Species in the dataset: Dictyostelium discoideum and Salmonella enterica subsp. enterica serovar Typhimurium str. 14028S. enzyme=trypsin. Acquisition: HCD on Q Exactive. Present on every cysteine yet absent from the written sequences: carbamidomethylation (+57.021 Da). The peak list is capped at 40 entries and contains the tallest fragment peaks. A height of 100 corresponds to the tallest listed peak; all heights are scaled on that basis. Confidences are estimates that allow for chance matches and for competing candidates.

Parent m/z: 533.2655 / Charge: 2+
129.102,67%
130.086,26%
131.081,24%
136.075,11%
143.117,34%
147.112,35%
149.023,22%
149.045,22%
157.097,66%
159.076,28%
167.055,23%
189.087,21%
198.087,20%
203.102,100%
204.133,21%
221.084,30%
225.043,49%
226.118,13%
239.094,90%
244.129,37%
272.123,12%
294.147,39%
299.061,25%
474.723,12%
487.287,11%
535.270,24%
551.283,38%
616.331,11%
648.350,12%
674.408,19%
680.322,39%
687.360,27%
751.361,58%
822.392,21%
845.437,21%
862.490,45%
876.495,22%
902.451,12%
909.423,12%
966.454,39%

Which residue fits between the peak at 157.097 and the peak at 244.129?
The gap amounts to 87.032; the matching residue is serine (S) at residue mass 87.032.

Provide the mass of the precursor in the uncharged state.
Applying (m/z − 1.00728) × 2 yields 1064.516 Da.

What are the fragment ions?
129.102 a2
157.097 b2
751.361 y7
966.454 y10
680.322 y6
294.147 y2
551.283 y5
244.129 b3
147.112 y1
159.076 int(SA)
687.360 y7-CH4SO
130.086 y1-NH3
131.081 int(SA-CO)
845.437 y9-CH4SO
822.392 y8
226.118 b3-H2O
474.723 y10-H2O++
272.123 int(AAQ[+0.9840])
902.451 y10-CH4SO
909.423 y9
616.331 y6-CH4SO
487.287 y5-CH4SO

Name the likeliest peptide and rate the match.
{"VGSAAQ[+0.9840]SAVM[+15.9949]K": 0.99}

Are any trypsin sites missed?
No site was missed.

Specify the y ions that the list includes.
y1, y2, y5, y6, y7, y8, y9 and y10.

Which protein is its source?
ATP synthase subunit alpha, mitochondrial (atp1, Q9XPJ9, Dictyostelium discoideum), residues 386 to 396.

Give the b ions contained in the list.
b2 and b3.